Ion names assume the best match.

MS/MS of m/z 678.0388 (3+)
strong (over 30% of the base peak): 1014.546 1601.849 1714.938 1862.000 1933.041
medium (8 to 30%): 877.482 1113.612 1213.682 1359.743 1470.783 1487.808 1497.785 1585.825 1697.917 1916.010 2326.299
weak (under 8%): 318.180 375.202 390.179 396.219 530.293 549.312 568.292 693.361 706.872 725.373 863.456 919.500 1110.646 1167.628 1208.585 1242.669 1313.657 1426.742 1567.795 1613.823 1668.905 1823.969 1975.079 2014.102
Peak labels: {"b3+": 318.18, "FLN internal": 375.20, "NQF internal": 390.18, "y4+": 549.31, "y7+": 877.48, "b8+": 919.50, "y8+": 1014.55, "y9+": 1113.61, "y11+": 1359.74, "y12-NH3+": 1470.78, "y12+": 1487.81, "y13+": 1601.85, "y14-NH3+": 1697.92, "y14+": 1714.94, "y15+": 1862.00, "y16-NH3+": 1916.01, "y16+": 1933.04}
Top candidate: VAFLNQFVVHTVQFLNR (0.99)
Mods: none | Calculated monoisotopic mass: 2031.1054 Da | Mass error: -5.3 ppm | Intensity explained: 76% | Cleavages seen: 10 of 16 | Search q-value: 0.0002 | Protein: WASH complex subunit 3 (Washc3, Q9CR27) | Specificity: one end was not made by the enzyme | Residues the ladder does not order: F7-V8, T11-Q13, F14-R17

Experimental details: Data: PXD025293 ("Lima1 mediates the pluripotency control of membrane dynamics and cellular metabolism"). Sample source (organism): Mus musculus. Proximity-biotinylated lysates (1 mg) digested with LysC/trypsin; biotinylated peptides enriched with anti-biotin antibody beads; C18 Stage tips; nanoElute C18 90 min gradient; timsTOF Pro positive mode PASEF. Sample conditions: treatment: proximity-dependent biotinylation of Lima1 interactors; extract: anti-biotin antibody enrichment of biotinylated peptides. Digested with trypsin. Note that the instrument was timsTOF Pro. Fragment m/z values are singly charged equivalents where a charge could be assigned, and as recorded otherwise.